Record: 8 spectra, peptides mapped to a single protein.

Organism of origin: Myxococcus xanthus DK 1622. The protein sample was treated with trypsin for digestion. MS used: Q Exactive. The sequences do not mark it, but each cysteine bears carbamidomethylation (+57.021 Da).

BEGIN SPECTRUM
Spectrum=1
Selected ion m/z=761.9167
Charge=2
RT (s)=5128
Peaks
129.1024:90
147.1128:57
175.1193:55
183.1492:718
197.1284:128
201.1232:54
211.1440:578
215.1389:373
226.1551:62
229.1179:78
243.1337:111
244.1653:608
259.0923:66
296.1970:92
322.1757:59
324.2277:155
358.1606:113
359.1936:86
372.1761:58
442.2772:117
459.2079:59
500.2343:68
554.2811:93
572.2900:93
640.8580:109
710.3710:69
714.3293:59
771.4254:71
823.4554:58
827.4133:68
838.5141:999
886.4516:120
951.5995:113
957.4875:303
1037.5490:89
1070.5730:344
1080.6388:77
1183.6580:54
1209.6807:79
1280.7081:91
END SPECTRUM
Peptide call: EIPIIADAELVDPK, 0.90
Matched peaks: y1 147.1128 | y2 244.1653 | y3 359.1936 | y7 771.4254 | y8 886.4516 | y9 957.4875 | y10 1070.5730 | y11 1183.6580 | y12 1280.7081 | y12^2+ 640.8580 | b2 243.1337 | b8 823.4554 | y1-H2O 129.1024 | y2-H2O 226.1551 | b3-H2O 322.1757 | a2 215.1389 | int IPI 324.2277
Another precursor seems to contribute: LTVEEIPSLVPVAR (2+), giving y1 175.1193 | y4 442.2772 | b5 572.2900 | y8 838.5141 | y9 951.5995 | y10 1080.6388 | y11 1209.6807

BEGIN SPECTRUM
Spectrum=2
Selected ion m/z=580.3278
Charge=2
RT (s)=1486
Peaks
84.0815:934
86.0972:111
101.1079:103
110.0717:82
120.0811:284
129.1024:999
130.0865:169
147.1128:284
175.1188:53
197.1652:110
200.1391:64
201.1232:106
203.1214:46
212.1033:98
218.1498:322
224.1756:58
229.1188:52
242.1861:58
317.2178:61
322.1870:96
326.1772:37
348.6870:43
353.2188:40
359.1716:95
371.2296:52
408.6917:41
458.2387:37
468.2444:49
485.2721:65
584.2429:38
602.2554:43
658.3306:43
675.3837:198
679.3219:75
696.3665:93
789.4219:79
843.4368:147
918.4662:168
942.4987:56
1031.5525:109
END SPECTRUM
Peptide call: KLENPNFVAK, 0.99
Matched peaks: y1 147.1128 | y2 218.1498 | y3 317.2178 | y6 675.3837 | y7 789.4219 | y8 918.4662 | y9 1031.5525 | b2 242.1861 | b3 371.2296 | b4 485.2721 | b6 696.3665 | b6^2+ 348.6870 | b7 843.4368 | b8 942.4987 | y1-H2O 129.1024 | y1-NH3 130.0865 | y2-H2O 200.1391 | y2-NH3 201.1232 | b2-H2O 224.1756 | b3-H2O 353.2188 | b4-NH3 468.2444 | a1 101.1079 | int NP 212.1033 | int PNF 359.1716 | int PNFV 458.2387 | imm K-NH3 84.0815 | imm L/I 86.0972 | imm F 120.0811

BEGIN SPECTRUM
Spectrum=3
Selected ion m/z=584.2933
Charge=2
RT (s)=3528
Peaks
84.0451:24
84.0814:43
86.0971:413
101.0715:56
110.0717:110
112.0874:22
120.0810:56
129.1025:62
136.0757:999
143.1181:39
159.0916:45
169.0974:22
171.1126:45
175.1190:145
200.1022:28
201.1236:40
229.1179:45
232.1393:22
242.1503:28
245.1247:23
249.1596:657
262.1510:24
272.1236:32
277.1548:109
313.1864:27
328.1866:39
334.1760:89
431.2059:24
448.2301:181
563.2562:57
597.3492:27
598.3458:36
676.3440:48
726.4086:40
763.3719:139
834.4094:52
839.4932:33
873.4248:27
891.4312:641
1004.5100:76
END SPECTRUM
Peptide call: YLGASLDWSR, 0.99
Matched peaks: y1 175.1190 | y2 262.1510 | y3 448.2301 | y4 563.2562 | y5 676.3440 | y6 763.3719 | y7 834.4094 | y8 891.4312 | y9 1004.5100 | b2 277.1548 | b3 334.1760 | y2-NH3 245.1247 | y3-NH3 431.2059 | y8-H2O 873.4248 | a2 249.1596 | int LG-CO 143.1181 | int LG 171.1126 | int SL 201.1236 | int LD 229.1179 | int LGA 242.1503 | imm L/I 86.0971 | imm R-NH3 112.0874 | imm Y 136.0757 | imm W 159.0916

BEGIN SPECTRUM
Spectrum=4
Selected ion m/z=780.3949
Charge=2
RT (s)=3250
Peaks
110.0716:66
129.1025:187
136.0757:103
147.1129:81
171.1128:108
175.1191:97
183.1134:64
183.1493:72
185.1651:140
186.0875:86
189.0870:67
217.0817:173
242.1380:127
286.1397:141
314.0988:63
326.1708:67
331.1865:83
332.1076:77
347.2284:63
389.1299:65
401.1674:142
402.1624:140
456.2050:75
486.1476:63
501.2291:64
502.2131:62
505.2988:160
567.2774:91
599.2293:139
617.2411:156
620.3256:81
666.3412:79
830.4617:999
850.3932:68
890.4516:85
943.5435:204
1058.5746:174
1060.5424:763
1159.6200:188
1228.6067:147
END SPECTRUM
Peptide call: LGDDTDLPLDSATVK, 0.99
Matched peaks: y1 147.1129 | y3 347.2284 | y5 505.2988 | y6 620.3256 | y8 830.4617 | y9 943.5435 | y10 1058.5746 | y11 1159.6200 | b2 171.1128 | b3 286.1397 | b4 401.1674 | b5 502.2131 | b6 617.2411 | y1-H2O 129.1025 | b6-H2O 599.2293 | int DT-CO 189.0870 | int DT 217.0817 | int DDT-H2O 314.0988 | int DLP 326.1708 | int DDT 332.1076 | int GDDT 389.1299

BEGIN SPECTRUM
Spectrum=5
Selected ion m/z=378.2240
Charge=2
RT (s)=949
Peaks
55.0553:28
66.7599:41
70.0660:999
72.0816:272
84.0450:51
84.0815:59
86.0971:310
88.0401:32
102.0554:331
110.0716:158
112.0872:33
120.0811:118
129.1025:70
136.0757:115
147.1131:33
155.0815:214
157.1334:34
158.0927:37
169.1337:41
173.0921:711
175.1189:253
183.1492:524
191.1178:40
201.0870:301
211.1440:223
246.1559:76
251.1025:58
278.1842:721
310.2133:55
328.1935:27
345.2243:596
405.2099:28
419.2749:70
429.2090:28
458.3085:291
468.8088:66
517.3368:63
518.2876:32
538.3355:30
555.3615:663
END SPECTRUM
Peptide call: AEPIVAR, 0.99
Matched peaks: y1 175.1189 | y2 246.1559 | y3 345.2243 | y4 458.3085 | y5 555.3615 | y5^2+ 278.1842 | b2 201.0870 | y1-NH3 158.0927 | y5-NH3 538.3355 | a2 173.0921 | int PI-CO 183.1492 | int PI 211.1440 | int PIV 310.2133 | imm P 70.0660 | imm V 72.0816 | imm E-H2O 84.0450 | imm L/I 86.0971 | imm E 102.0554 | imm R-NH3 112.0872

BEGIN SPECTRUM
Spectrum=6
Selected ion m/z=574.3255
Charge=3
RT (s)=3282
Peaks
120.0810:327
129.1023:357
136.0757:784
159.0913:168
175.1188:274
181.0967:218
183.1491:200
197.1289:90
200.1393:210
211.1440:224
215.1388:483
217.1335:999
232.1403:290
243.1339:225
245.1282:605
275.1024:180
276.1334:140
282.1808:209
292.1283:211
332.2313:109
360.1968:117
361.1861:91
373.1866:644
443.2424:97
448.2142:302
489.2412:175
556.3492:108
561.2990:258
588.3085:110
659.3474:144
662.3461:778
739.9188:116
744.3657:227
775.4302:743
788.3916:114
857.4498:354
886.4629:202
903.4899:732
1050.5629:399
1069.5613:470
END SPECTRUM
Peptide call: IEPLAKPAIEAVEQGR, 0.99
Matched peaks: y1 175.1188 | y2 232.1403 | y3 360.1968 | y4 489.2412 | y5 588.3085 | y6 659.3474 | y7 788.3916 | y10 1069.5613 | y14^2+ 739.9188 | b2 243.1339 | a2 215.1388 | int PLA 282.1808

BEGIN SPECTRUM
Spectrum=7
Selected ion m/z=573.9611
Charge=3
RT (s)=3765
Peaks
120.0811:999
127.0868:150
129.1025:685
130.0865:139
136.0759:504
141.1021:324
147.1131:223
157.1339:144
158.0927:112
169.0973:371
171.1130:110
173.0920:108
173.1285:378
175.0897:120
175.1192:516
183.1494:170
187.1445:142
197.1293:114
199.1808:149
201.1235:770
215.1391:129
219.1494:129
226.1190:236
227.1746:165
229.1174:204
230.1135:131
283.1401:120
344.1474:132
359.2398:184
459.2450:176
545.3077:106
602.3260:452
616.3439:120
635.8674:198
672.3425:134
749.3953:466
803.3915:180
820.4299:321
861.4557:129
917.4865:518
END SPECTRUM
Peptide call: NKFPQGMPAFGADALR, 0.99
Matched peaks: y1 175.1192 | y3 359.2398 | y5 545.3077 | y6 602.3260 | y7 749.3953 | y8 820.4299 | y9 917.4865 | y9^2+ 459.2450 | b6 672.3425 | b7 803.3915 | y1-NH3 158.0927 | b2-NH3 226.1190 | int PA-CO 141.1021 | int PA 169.0973 | int PQG 283.1401 | imm F 120.0811

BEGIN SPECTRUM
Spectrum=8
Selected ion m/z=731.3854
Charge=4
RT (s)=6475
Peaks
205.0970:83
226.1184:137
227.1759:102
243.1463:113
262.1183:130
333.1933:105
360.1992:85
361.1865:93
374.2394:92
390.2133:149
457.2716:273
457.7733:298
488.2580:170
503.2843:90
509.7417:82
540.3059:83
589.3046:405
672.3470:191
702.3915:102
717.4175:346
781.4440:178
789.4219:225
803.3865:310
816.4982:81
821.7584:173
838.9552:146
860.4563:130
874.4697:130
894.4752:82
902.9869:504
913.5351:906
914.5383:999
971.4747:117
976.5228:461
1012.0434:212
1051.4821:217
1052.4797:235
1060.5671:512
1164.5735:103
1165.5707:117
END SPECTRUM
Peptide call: NKFPQGMPAFGADALRFTLASLTQQGR, 0.99
Matched peaks: y3 360.1992 | y4 488.2580 | y5 589.3046 | y6 702.3915 | y7 789.4219 | y8 860.4563 | y14^2+ 781.4440 | y15^2+ 838.9552 | y16^2+ 874.4697 | y17^2+ 902.9869 | y18^2+ 976.5228 | y19^2+ 1012.0434 | y20^2+ 1060.5671 | b2 243.1463 | b3 390.2133 | b6 672.3470 | b7 803.3865 | b9 971.4747 | y17-NH3^2+ 894.4752 | b2-NH3 226.1184 | int FG 205.0970

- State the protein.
  Valine--tRNA ligase (valS, Q1D3Z2).

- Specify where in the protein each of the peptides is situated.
  YLGASLDWSR (137-146), EIPIIADAELVDPK (258-271), IEPLAKPAIEAVEQGR (369-384), LGDDTDLPLDSATVK (430-444), AEPIVAR (453-459), NKFPQGMPAFGADALR (584-599), NKFPQGMPAFGADALRFTLASLTQQGR (584-610), KLENPNFVAK (892-901).

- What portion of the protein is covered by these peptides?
  In residues: 99 of 1306, or 8%.